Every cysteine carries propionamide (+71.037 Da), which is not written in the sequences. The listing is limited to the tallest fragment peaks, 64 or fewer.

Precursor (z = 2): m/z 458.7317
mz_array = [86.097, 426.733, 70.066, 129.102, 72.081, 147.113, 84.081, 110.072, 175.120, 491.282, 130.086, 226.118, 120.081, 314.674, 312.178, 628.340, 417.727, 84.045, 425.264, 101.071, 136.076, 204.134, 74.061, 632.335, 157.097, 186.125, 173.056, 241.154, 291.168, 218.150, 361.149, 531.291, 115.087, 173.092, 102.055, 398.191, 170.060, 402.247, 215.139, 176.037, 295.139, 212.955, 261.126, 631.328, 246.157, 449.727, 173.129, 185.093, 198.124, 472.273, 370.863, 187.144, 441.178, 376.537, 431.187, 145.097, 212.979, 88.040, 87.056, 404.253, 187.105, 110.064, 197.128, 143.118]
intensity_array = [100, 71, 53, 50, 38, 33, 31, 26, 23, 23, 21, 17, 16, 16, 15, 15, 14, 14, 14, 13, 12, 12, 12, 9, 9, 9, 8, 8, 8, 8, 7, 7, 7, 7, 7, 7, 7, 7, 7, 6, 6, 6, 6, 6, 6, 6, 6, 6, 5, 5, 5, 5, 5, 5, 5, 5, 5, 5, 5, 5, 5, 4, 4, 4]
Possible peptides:
* (+27.99)-M(+15.99)IHSLSGK [90%]
Formula: C38H65N11O13S; Monoisotopic mass: 915.4484 Da; Matched intensity: 50%; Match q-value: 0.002; Protein match: Kynurenine 3-monooxygenase (KMO, A0A3Q1M294); Position in protein: 86-93; Protein's organism: Bos taurus; Measured neutral mass: 915.449 Da; Order not fixed by the main ion series: none
Matched peaks: 86.097 (imm L/I); 426.733 (precursor-CH4SO(2+)); 129.102 (y1-H2O); 147.113 (y1); 84.081 (imm K-NH3); 110.072 (imm H); 491.282 (y5); 130.086 (y1-NH3); 314.674 (y6(2+)); 628.340 (y6); 204.134 (y2); 186.125 (y2-H2O); 291.168 (y3); 176.037 (b1); 261.126 (a2); 449.727 (precursor-H2O(2+)); 404.253 (y4); 187.105 (y2-NH3)

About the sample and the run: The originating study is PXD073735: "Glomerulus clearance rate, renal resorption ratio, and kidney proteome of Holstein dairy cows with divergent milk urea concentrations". Sample organism: Bos taurus. Cleavage enzyme: trypsin. Mass spectrometer: Q Exactive HF.